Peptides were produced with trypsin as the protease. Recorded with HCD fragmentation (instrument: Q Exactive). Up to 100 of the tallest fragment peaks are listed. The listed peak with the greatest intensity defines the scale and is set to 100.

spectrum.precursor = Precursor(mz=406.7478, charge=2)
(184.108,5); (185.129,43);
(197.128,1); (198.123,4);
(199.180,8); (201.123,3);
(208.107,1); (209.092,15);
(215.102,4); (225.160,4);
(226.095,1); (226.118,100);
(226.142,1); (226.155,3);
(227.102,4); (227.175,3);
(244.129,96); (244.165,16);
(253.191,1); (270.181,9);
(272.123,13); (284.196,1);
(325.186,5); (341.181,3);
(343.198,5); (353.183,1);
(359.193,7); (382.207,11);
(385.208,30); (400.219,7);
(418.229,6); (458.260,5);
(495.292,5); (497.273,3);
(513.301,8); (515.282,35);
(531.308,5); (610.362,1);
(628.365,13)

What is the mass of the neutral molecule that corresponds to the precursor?
Taking the proton mass 1.00728 off the m/z and then multiplying by 2 gives 811.481 Da.

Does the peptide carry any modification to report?
No, nothing to report.

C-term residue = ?
P, proline.

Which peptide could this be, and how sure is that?
ALLGVDKP
Confidence in the match: 99%

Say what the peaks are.
185.129: b2, 226.155: y2-H2O, 244.165: y2, 270.181: int LGV, 272.123: int GVD, 284.196: int LLG, 341.181: y3-H2O, 343.198: int VDK, 359.193: y3, 385.208: int LGVD, 400.219: int GVDK, 458.260: y4, 497.273: y5-H2O, 515.282: y5, 628.365: y6

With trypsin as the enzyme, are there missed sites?
None.